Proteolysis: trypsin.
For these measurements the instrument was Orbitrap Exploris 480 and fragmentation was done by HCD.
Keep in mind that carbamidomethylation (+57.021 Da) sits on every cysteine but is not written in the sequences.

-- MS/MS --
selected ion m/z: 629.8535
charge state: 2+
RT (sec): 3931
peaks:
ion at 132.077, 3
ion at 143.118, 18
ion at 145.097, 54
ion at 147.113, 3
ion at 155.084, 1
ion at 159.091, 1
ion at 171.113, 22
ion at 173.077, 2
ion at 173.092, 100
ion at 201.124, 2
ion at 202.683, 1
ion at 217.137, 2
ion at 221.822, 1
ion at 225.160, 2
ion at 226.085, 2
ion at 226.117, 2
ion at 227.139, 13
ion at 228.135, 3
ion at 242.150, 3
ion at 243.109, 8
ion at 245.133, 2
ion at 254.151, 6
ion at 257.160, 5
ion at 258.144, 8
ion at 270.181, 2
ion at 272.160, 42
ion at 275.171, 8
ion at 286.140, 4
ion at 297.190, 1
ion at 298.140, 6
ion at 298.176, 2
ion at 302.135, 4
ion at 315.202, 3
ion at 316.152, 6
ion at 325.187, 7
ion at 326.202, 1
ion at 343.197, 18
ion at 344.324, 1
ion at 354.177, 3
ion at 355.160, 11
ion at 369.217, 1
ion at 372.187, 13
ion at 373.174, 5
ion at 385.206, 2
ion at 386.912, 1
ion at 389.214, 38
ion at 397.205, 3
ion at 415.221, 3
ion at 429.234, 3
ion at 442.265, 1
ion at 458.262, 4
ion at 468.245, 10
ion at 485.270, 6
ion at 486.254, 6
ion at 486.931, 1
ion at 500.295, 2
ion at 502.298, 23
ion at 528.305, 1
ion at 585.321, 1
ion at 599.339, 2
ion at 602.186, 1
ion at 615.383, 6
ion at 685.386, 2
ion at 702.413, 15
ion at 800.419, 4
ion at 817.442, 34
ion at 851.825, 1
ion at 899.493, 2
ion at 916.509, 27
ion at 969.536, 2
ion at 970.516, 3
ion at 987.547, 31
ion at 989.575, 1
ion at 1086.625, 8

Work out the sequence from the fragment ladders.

The neutral mass is 1257.692 Da for the 2+ precursor at m/z 629.8535.

Starting from water plus a proton (19.018), the y series reads from the C-terminus:
y1 147.113: +128.095 = K
y2 275.171: +128.058 = Q
y3 389.214: +114.043 = N
y4 502.298: +113.084 = L/I
y5 615.383: +113.085 = L/I
y6 702.413: +87.030 = S
y7 817.442: +115.029 = D
y8 916.509: +99.067 = V
y9 987.547: +71.038 = A
From the last y ion to the intact peptide (MH+): 271.15 = a stretch that the mass alone does not identify

b ladder from the N-terminus, baseline proton = 1.007:
b2 173.092: +172.085 = a gap that could be A + T
b3 272.160: +99.068 = V
b4 343.197: +71.037 = A
b5 442.265: +99.068 = V

What the steps support is <gap 172.085>VAVDSLLNQK; they leave the rest open. Leu and Ile weigh the same, so both are written L.

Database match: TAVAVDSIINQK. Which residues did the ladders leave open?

TA weighs 172.085, for the gap of 172.085.
Total: 1257.693 Da calculated, 1257.692 Da from the precursor.

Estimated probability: 99%
Peak annotations:
143.118,int. AV-CO
145.097,a2
147.113,y1
155.084,b2-H2O
171.113,int. AV
173.092,b2
201.124,int. SI
228.135,int. IN
242.150,int. AVA
243.109,int. NQ
254.151,b3-H2O
257.160,y2-H2O
258.144,y2-NH3
270.181,int. VAV
272.160,b3
275.171,y2
286.140,int. AVD
298.140,int. DSI-H2O
302.135,int. VDS
315.202,a4
316.152,int. DSI
325.187,b4-H2O
343.197,b4
372.187,y3-NH3
373.174,int. AVDS
385.206,int. VAVD
389.214,y3
415.221,int. VDSI
429.234,int. DSII
442.265,b5
485.270,y4-NH3
502.298,y4
615.383,y5
685.386,y6-NH3
702.413,y6
800.419,y7-NH3
817.442,y7
916.509,y8
969.536,y9-H2O
970.516,y9-NH3
987.547,y9